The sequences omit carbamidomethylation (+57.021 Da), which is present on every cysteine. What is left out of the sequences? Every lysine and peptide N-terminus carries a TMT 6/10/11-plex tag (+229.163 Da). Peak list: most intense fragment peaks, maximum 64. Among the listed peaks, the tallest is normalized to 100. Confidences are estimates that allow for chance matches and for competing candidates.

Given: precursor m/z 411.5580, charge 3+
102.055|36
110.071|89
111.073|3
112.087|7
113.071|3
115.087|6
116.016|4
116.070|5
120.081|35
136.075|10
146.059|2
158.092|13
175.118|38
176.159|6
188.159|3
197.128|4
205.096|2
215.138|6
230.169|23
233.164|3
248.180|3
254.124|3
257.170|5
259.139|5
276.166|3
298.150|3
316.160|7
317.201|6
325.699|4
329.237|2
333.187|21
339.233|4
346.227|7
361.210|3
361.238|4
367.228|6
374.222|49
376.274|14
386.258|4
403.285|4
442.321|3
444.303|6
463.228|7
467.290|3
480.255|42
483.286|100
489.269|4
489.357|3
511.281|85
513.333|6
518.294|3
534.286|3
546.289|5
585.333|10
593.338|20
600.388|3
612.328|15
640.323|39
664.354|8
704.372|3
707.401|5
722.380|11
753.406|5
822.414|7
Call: SGHELFGTR (prob. 99%)
Formula: C51[13C]4H86N15[15N]O16
Mass error: +0.8 ppm
Cleavages seen: 8 of 8
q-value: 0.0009
Precursor neutral mass: 1231.652 Da
Residues whose order the peaks leave open: none
Peaks accounted for:
imm E	102.06
imm H	110.07
imm H isotope	111.07
imm R-NH3	112.09
imm F	120.08
y1-NH3	158.09
y1	175.12
int FG	205.10
whole tag	230.17
y2-NH3	259.14
y2	276.17
y3-NH3	316.16
b1	317.20
y3	333.19
a2	346.23
b2	374.22
y4-NH3	463.23
y4	480.26
a3	483.29
b3	511.28
y5	593.34
a4	612.33
b4	640.32
y6-H2O	704.37
y6	722.38
b5	753.41

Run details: Organism of origin: Nematostella vectensis. Protease for the digest: trypsin. Mass spectrometer: Q Exactive.